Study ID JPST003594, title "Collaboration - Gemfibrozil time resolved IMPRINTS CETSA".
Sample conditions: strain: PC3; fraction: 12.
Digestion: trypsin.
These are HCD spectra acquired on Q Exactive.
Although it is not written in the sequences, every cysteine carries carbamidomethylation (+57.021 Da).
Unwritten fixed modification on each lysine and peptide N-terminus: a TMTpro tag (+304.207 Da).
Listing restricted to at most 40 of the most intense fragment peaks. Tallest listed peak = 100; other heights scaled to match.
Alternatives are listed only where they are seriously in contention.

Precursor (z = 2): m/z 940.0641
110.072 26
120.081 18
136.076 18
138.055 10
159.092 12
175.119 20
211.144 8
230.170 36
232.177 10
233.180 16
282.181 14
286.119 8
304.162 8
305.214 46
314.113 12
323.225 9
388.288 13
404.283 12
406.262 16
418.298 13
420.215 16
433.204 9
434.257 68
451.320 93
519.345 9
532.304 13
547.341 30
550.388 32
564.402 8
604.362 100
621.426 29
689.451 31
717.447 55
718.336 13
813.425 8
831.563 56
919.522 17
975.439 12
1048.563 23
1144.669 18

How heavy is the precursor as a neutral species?
Take the m/z, subtract 1.00728, multiply what remains by 2, and you get 1878.114 Da.

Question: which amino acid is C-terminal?
Residue: lysine (K).

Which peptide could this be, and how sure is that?
ELGIW(+15.99)EPLAVK
Estimated probability: 0.90

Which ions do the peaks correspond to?
immonium W (159.092), internal-PL (211.144), internal-PLA (282.181), tag ion (305.214), a1 (406.262), b1 (434.257), y1 (451.320), a2 (519.345), b2 (547.341), y2 (550.388), b3 (604.362), y3 (621.426), a4 (689.451), b4 (717.447), y5 (831.563), b5 (919.522), b6 (1048.563), y7-H2O (1144.669)